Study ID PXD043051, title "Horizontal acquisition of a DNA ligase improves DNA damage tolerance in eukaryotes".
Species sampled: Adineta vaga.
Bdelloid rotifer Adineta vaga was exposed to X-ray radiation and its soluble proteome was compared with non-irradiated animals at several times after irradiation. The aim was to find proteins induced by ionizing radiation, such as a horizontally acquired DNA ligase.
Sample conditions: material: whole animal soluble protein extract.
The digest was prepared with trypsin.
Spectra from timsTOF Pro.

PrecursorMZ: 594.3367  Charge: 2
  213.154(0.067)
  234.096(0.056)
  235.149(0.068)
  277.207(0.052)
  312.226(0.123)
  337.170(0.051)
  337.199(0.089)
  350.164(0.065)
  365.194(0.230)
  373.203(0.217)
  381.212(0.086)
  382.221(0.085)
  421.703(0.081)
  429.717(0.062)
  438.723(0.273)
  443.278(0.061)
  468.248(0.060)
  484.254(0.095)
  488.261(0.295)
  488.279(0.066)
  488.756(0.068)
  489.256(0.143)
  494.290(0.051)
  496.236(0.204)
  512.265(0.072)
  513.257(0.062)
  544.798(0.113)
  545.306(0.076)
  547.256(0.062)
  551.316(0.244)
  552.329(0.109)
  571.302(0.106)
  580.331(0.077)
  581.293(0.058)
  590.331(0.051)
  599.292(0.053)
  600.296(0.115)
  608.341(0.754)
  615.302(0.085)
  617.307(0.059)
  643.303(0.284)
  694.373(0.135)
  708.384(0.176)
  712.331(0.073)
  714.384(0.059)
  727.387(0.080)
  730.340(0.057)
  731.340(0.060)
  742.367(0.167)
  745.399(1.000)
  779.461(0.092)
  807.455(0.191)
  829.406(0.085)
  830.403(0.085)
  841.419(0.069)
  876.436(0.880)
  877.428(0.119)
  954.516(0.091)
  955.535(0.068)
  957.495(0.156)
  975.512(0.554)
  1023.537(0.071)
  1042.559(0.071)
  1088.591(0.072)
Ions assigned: y3 +FSK (381.212), y4 +L (494.290), y5 +G (551.316), y6 +G (608.341), y7 +H (745.399), y7++ (373.203), y8 +M (876.436), y8++ (438.723), y9 +V (975.512), y9++ (488.261), y10 +L (1088.591), y10++ (544.798), b3 +VLV (312.226), b5 +MH (580.331), b7 +GG (694.373), b8 +L (807.455), b9 +F (954.516), y6-H2O (590.331), y7-H2O (727.387), y8-H2O++ (429.717), y9-H2O (957.495), b10-H2O (1023.537), a5 (552.329), a8 (779.461), int. HGGL (365.194)
Candidates:
1. VLVMHGGLFSK | almost certain
Mods: none | Calculated monoisotopic mass: 1186.6533 Da | Error: +4.7 ppm | Explained intensity: 64% | Cleavages seen: 9 of 10 | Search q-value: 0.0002 | Observed mass: 1186.659 Da | Residues the ladder does not order: S10-K11